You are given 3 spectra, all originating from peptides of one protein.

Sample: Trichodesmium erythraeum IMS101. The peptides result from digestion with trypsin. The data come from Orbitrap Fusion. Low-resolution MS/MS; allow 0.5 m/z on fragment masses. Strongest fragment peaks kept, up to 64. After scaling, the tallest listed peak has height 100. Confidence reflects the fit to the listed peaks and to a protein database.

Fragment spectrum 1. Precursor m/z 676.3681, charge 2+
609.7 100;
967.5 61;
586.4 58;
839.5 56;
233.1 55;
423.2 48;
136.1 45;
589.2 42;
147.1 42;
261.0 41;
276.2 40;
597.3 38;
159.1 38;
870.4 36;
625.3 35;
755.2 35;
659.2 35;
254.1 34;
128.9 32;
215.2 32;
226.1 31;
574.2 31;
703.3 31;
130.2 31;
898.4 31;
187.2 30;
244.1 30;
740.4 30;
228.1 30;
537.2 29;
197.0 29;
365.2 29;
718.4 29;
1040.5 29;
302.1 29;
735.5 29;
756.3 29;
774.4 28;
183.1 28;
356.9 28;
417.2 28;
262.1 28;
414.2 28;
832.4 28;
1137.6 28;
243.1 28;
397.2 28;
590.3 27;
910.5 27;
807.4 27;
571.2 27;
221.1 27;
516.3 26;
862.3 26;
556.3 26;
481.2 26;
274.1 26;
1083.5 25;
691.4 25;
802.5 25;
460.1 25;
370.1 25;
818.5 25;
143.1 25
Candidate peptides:
#1 LTGLGAVDSFMLK: confident, 99%
Ion assignments:
967.5	y9
839.5	y7
147.1	y1
625.3	y5
254.1	b3-18
215.2	b2
187.2	a2
244.1	a3
740.4	y6
414.2	a5
1137.6	y11
243.1	y2-17
910.5	y8

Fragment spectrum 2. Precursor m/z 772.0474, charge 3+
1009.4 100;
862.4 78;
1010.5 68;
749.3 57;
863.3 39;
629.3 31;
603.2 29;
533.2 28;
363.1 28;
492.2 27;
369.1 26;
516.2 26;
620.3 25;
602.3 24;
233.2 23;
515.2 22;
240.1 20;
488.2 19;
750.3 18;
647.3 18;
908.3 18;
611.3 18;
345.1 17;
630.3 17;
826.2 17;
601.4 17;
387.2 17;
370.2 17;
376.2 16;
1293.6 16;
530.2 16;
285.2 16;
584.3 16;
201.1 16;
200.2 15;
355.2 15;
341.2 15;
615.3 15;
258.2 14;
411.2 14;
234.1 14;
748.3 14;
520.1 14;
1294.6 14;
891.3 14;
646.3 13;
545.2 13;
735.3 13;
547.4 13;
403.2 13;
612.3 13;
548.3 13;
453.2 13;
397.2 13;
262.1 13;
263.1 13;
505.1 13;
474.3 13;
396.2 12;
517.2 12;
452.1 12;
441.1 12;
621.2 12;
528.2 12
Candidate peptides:
#1 GTM(ox)NLLFDIGNIFLEQEESK: confident, 99%
Ion assignments:
1009.4	y8
862.4	y7
1010.5	y8 13C
749.3	y6
863.3	y7 13C
629.3	b6-17
603.2	y5-17
533.2	b5
363.1	y3
492.2	y4
516.2	b5-17
620.3	y5
602.3	y5-18
515.2	b5-18
750.3	y6 13C
647.3	y11^2
908.3	b8
345.1	y3-18
630.3	b6-17 13C
1293.6	y11
234.1	y2
1294.6	y11 13C
891.3	b8-17 or y15^2
646.3	b6
621.2	y5 13C

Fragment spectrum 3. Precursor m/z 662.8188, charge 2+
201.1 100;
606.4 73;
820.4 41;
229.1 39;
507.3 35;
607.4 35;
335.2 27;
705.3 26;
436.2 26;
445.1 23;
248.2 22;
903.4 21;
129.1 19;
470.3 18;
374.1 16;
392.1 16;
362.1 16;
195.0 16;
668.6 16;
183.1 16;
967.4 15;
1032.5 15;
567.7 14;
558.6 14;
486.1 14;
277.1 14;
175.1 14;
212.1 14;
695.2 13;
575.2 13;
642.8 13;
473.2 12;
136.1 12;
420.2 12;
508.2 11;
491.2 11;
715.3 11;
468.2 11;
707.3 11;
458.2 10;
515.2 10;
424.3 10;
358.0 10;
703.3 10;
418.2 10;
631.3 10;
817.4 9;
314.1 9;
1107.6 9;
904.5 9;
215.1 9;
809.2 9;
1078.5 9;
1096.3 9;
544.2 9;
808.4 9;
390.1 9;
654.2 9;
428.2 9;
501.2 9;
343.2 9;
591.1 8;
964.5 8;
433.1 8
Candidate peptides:
#1 DLEM(ox)DVVATSTK: confident, 99%
Ion assignments:
201.1	a2
606.4	y6
820.4	y8
229.1	b2
507.3	y5
607.4	y6 13C
335.2	y3
705.3	y7
436.2	y4
248.2	y2
129.1	y1-18
967.4	y9
508.2	y5 13C
358.0	b3
418.2	y4-18
1078.5	y10-18

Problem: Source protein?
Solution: Nitrogenase iron-molybdenum cofactor biosynthesis protein NifE (nifEN, Q9KJL7).

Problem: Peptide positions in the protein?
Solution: DLEMDVVATSTK (345-356), LTGLGAVDSFMLK (745-757), GTMNLLFDIGNIFLEQEESK (904-923).

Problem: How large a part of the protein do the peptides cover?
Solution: Covered: 45 of 936 residues = 5%.